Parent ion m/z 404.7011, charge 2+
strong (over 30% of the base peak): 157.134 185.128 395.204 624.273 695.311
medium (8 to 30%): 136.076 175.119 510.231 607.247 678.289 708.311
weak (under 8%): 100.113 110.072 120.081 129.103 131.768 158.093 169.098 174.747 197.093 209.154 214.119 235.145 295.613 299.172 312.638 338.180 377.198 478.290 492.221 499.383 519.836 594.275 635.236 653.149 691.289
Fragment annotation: 175.119 is y1, 338.180 is y2, 395.204 is y3, 510.231 is y4, 624.273 is y5, 312.638 is y5++, 695.311 is y6, 185.128 is b2, 299.172 is b3, 158.093 is y1-NH3, 492.221 is y4-H2O, 607.247 is y5-NH3, 678.289 is y6-NH3, 157.134 is a2, 136.076 is imm(Y)
Top candidate: LANDGYR - secure, 99%
Chemical formula: C34H53N11O12
Calculated mass: 807.3875 Da
Bonds covered: 6 of 6
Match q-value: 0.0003
Peptide ends: one end was not made by the enzyme
Order not shown by the fragments: none

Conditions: For digestion, trypsin was used. The spectra were recorded on Q Exactive.